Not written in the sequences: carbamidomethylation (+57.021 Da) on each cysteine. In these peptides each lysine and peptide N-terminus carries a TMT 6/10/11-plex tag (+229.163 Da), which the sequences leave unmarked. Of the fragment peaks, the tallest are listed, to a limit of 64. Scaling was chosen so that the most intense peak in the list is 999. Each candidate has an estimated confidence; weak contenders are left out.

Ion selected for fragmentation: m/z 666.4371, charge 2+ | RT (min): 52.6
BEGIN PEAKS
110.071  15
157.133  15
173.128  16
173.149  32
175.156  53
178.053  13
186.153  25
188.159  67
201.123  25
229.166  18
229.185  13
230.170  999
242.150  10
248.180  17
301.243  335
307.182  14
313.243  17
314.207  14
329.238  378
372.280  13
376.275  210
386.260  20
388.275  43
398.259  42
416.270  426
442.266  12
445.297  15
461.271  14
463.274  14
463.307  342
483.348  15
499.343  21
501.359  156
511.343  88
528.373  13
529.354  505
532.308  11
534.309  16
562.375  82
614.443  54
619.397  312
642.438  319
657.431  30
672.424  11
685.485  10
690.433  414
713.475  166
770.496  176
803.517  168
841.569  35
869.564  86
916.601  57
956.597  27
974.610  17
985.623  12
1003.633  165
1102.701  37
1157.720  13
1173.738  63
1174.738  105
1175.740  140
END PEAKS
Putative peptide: VSLIAGVSK
Match confidence: 99%
PTMs: only the fixed ones | Formula: C55[13C]8H112N12[15N]2O16 | Error: +0.5 ppm | Bonds covered: 8 of 8 | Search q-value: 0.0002 | Measured neutral mass: 1330.860 Da | Order not fixed by the main ion series: none
Labelled peaks: 173.128 (int SL-CO), 201.123 (int SL), 230.170 (whole tag), 242.150 (int IAG), 301.243 (a1), 314.207 (int SLI), 329.238 (b1), 376.275 (y1), 388.275 (a2), 398.259 (b2-H2O), 416.270 (b2), 445.297 (y2-H2O), 463.307 (y2), 501.359 (a3), 511.343 (b3-H2O), 529.354 (b3), 562.375 (y3), 614.443 (a4), 619.397 (y4), 642.438 (b4), 657.431 (precursor-H2O++), 672.424 (y5-H2O), 690.433 (y5), 713.475 (b5), 770.496 (b6), 803.517 (y6), 841.569 (a7), 869.564 (b7), 916.601 (y7), 956.597 (b8), 985.623 (y8-H2O), 1003.633 (y8)

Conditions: enzyme=trypsin.